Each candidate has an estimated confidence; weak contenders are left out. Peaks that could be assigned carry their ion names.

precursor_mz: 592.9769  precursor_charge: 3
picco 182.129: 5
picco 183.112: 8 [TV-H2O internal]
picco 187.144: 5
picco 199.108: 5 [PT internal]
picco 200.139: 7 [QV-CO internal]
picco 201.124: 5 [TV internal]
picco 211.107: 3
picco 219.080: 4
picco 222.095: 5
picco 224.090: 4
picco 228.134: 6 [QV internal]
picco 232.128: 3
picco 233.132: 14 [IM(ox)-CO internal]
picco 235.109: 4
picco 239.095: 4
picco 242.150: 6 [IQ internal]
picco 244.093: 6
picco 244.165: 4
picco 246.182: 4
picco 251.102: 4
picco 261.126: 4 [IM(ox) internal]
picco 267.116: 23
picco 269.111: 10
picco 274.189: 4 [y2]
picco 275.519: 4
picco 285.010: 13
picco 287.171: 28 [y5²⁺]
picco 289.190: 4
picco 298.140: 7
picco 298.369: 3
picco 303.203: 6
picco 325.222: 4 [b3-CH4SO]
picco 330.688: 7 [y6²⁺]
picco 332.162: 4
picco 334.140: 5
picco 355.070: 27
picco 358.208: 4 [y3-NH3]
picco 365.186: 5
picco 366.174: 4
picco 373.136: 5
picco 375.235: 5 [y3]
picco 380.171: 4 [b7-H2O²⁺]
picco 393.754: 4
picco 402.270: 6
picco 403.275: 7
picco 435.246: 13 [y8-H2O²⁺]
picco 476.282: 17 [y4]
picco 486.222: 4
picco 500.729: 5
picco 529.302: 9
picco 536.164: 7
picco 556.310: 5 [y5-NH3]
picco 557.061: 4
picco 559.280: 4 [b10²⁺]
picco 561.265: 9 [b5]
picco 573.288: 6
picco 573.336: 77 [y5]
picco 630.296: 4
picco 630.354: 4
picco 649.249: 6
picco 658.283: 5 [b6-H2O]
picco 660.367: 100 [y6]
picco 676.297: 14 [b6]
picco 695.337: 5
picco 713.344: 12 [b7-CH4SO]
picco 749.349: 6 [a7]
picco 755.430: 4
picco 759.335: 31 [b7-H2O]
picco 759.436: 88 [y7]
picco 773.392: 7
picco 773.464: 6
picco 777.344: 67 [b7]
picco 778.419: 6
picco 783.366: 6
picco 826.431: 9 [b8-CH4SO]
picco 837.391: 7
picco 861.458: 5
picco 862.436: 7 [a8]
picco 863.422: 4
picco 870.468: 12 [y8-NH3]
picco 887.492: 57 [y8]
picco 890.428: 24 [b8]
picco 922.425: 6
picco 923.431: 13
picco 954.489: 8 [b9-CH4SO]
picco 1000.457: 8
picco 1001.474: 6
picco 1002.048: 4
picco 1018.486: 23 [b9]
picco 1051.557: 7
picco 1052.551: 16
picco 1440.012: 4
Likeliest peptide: KIM(ox)GDDTIQVSPTTVR
P(correct): 99%
PTMs: oxidation on M3
Calculated monoisotopic mass: 1775.9087 Da
Share of listed intensity explained: 67%
Bonds covered: 10 of 15
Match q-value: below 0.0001
Precursor neutral mass: 1775.909 Da
Residues whose order the peaks leave open: K1-D5, V15-R16

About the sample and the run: The sample was obtained from Chlorobaculum tepidum TLS. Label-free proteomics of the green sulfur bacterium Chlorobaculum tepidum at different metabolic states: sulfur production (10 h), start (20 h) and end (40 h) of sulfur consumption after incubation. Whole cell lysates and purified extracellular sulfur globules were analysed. Recorded for this sample: material: whole cell lysate; time: 40 hours post incubation. Protease: trypsin. Tandem mass spectra were obtained by HCD.